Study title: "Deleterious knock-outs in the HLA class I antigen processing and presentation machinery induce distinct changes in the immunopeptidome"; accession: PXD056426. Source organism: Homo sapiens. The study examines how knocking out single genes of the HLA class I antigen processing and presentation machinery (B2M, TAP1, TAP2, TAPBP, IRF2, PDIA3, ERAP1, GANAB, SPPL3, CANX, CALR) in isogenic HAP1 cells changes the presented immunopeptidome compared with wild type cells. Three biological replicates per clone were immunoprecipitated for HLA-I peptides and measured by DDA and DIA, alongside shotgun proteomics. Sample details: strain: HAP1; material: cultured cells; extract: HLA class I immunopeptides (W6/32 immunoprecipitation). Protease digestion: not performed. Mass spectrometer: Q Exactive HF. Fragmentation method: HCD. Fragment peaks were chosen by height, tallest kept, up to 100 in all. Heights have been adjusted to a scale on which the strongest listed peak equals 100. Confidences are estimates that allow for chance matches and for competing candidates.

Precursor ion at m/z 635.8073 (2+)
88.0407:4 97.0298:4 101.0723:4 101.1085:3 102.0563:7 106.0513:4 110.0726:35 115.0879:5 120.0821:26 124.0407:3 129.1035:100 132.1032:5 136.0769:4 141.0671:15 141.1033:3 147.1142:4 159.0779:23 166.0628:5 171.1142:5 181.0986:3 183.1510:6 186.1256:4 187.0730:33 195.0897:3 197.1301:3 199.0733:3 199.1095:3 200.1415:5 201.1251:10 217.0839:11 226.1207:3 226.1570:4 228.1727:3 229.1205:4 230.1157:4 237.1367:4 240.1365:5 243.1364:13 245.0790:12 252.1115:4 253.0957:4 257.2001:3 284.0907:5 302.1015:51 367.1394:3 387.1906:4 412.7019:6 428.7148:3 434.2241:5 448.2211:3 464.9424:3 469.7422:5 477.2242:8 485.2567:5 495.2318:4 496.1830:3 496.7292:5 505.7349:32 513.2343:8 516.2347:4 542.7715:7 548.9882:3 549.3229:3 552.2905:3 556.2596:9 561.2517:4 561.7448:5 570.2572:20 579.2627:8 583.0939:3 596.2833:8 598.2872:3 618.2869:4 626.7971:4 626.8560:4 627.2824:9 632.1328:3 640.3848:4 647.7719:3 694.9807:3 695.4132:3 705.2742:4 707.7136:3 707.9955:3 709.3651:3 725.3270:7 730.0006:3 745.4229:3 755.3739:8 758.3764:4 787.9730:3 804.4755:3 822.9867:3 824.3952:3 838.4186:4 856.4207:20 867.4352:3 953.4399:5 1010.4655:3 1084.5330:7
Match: GEDLTKNHDEL [near certain, 99%]
Formula: C52H83N15O22 | Calculated mass: 1269.5837 Da | Precursor mass error: +12.8 ppm | Intensity explained: 51% | Bonds covered: 9 of 10 | Protein match: Reticulocalbin-1 (RCN1, Q15293) | Position in protein: 321-331 | Organism: Homo sapiens | Stretches of unproven order: G1-E2
Explained peaks: 132.1032: y1; 513.2343: y4; 627.2824: y5; 755.3739: y6; 856.4207: y7; 428.7148: y7²⁺; 485.2567: y8²⁺; 1084.5330: y9; 542.7715: y9²⁺; 187.0730: b2; 302.1015: b3; 516.2347: b5; 758.3764: b7; 448.2211: b8²⁺; 1010.4655: b9; 505.7349: b9²⁺; 570.2572: b10²⁺; 243.1364: y2-H2O; 495.2318: y4-H2O; 838.4186: y7-H2O; 598.2872: y10-H2O²⁺; 284.0907: b3-H2O; 496.7292: b9-H2O²⁺; 561.2517: b10-H2O²⁺; 561.7448: b10-NH3²⁺; 159.0779: a2; 626.7971: p-H2O²⁺; 201.1251: int. DL-CO; 217.0839: int. ED-CO; 229.1205: int. DL; 245.0790: int. ED; 252.1115: int. NH; 253.0957: int. HD; 367.1394: int. NHD; 496.1830: int. NHDE; 88.0407: D immonium; 101.1085: K immonium; 102.0563: E immonium; 110.0726: H immonium